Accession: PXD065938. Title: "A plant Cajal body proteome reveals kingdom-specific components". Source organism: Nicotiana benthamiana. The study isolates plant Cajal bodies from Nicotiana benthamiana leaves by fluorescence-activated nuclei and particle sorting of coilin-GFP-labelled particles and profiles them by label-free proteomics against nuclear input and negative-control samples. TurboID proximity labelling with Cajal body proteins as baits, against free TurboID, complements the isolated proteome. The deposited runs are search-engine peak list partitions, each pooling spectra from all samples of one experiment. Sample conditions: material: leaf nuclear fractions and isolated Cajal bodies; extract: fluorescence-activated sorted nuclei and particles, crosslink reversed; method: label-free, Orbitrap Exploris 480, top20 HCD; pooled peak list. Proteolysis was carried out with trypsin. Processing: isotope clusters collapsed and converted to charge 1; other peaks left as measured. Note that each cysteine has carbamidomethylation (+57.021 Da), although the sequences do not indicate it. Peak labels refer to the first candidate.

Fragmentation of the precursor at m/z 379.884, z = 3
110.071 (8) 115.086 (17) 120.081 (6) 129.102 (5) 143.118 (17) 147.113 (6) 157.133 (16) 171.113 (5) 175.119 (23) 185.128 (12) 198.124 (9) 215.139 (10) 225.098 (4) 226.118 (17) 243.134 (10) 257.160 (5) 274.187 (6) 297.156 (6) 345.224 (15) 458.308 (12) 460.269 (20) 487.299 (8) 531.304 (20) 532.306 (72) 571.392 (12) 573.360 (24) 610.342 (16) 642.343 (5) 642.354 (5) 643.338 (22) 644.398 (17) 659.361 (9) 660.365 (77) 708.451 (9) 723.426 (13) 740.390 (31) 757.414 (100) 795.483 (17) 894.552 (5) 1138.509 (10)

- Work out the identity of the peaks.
  110.071 is immonium H, 175.119 is y1, 257.160 is y2-NH3, 274.187 is y2, 345.224 is y3, 458.308 is y4, 571.392 is y5, 708.451 is y6, 795.483 is y7, 894.552 is y8

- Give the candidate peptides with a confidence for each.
  NEVSHLIAVR (firm, 99%)

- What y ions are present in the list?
  y1, y2, y3, y4, y5, y6, y7 and y8.

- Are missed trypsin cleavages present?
  None.

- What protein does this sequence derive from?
  Hornerin-like isoform X1 (LOC104213543, A0A1U7VHN0, Nicotiana sylvestris), residues 227 to 236; it is shared, with other genes numbering 2.